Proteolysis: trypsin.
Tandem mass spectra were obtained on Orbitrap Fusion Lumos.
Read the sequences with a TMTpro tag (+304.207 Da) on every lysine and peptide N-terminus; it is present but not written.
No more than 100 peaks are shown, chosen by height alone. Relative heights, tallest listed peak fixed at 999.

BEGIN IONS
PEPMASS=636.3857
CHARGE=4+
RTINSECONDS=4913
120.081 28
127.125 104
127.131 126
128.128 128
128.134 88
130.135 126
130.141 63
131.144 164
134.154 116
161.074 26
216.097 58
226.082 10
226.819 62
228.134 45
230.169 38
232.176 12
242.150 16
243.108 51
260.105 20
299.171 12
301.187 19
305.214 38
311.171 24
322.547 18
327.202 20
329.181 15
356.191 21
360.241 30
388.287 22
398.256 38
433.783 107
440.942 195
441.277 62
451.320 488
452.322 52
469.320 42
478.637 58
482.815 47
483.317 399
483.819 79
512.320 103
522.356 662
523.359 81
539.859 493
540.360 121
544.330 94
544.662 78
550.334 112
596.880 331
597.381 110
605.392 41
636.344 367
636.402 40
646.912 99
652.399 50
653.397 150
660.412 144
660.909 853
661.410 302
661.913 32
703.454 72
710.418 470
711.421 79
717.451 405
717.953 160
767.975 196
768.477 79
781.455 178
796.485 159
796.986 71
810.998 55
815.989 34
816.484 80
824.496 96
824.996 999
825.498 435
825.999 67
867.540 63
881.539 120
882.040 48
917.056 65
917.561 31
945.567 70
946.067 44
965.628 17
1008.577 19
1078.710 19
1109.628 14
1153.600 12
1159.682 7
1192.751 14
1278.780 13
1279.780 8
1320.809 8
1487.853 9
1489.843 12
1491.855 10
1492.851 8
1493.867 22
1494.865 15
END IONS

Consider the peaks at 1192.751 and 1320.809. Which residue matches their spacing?
The gap comes to 128.058. The residue that fits is glutamine (Q), residue mass 128.059.

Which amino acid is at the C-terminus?
Lysine (K).

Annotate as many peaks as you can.
127.13 (reporter ion), 127.13 (reporter ion), 128.13 (reporter ion), 128.13 (reporter ion), 130.14 (reporter ion), 130.14 (reporter ion), 131.14 (reporter ion), 134.15 (reporter ion), 216.10 (internal TGG), 228.13 (internal IN), 242.15 (internal QL), 243.11 (internal NQ), 260.11 (internal AGM), 299.17 (internal GGLA), 305.21 (intact tag), 327.20 (y3++), 329.18 (internal LTGG), 356.19 (internal INQ), 433.78 (b2++), 451.32 (y1), 452.32 (y1 13C), 483.32 (b3++), 483.82 (b3++ 13C), 522.36 (y2), 523.36 (y2 13C), 539.86 (b4++), 540.36 (b4++ 13C), 596.88 (b5++), 597.38 (b5++ 13C), 652.40 (b6-NH3++), 653.40 (y3), 660.91 (b6++), 661.41 (b6++ 13C), 661.91 (b6++ 13C2), 710.42 (y4), 711.42 (y4 13C), 717.45 (b7++), 717.95 (b7++ 13C), 767.98 (b8++), 768.48 (b8++ 13C), 781.46 (y5), 796.49 (b9++), 796.99 (b9++ 13C), 815.99 (b10-H2O++), 816.48 (b10-NH3++), 825.00 (b10++), 825.50 (b10++ 13C), 826.00 (b10++ 13C2), 881.54 (b11++), 882.04 (b11++ 13C), 917.06 (b12++), 917.56 (b12++ 13C), 945.57 (b13++), 946.07 (b13++ 13C), 965.63 (b3), 1008.58 (y8), 1078.71 (b4), 1109.63 (y9), 1192.75 (b5), 1320.81 (b6)

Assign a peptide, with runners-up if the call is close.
{"EKVINQLTGGLAGMAK": "very strong, 98%"}

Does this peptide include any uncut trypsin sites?
1, on the C-terminal side of K2.

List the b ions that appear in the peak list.
b2, b3, b4, b5, b6, b7, b8, b9, b10, b11, b12 and b13.

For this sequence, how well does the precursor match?
Using the theoretical m/z of 636.3856, one obtains an error of +0.1 ppm.

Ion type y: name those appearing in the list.
y1, y2, y3, y4, y5, y8 and y9.